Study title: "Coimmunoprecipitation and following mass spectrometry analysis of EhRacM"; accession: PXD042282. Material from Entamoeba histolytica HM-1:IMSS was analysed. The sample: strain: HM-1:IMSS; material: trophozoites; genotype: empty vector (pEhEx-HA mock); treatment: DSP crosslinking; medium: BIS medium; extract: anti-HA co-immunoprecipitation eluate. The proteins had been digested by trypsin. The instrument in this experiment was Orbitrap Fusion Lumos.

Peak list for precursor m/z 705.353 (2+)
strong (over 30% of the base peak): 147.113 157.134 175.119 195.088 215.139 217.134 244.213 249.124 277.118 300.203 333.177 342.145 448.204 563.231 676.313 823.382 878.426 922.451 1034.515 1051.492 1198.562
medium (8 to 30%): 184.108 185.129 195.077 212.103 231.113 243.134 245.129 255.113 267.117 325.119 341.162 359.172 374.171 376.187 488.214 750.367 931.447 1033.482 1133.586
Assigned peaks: 175.119 is y1, 750.367 is y5, 878.426 is y6, 1034.515 is y8, 1133.586 is y9, 277.118 is b2, 376.187 is b3, 249.124 is a2
Likeliest peptide: EFVGVQNWFQR (0.98)
Molecular formula: C66H92N18O17
Calculated mass: 1408.6888 Da
Intensity explained: 23%
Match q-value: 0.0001
From protein: START domain-containing protein (EHI_080260, C4M8Y1)
Position in protein: 123-133
Organism: Entamoeba histolytica
Neutral mass: 1408.691 Da
Order not fixed by the main ion series: E1-F2, G4-V5, N7-Q10